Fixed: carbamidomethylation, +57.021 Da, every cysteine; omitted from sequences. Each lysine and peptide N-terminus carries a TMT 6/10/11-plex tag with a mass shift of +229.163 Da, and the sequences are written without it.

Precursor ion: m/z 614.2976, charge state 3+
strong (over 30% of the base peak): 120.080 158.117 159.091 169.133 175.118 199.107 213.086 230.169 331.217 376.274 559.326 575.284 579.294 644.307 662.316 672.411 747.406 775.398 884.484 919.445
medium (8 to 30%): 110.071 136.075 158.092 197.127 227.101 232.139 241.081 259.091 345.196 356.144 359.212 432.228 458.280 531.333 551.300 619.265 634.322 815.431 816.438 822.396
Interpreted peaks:
- y1, 175.118
- y6, 822.396
- y7, 919.445
- b1, 331.217
- b3, 575.284
- b4, 662.316
- b5, 775.398
- y1-17, 158.092
- b4-18, 644.307
- a4, 634.322
- a5, 747.406
- internal PEE, 356.144
- imm F, 120.080
- tag ion, 230.169
Possible peptides:
1) TEDSLM(ox)PEEEFLR - 99%
Molecular formula: C76[13C]4H126N17[15N]O29S
Monoisotopic mass: 1839.8763 Da
Precursor error: -2.9 ppm
Share of listed intensity explained: 47%
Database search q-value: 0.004
Organism: Homo sapiens
Observed mass: 1839.871 Da
Residues the ladder does not order: E2-D3, E8-L12

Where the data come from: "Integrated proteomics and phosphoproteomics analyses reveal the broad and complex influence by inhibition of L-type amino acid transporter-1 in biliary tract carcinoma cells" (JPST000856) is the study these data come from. The sample analysed here came from Homo sapiens. Recorded for this sample: strain: KKU-100; material: biliary tract cancer cells; extract: whole proteome. Proteins were proteolysed with trypsin. Measured on Q Exactive.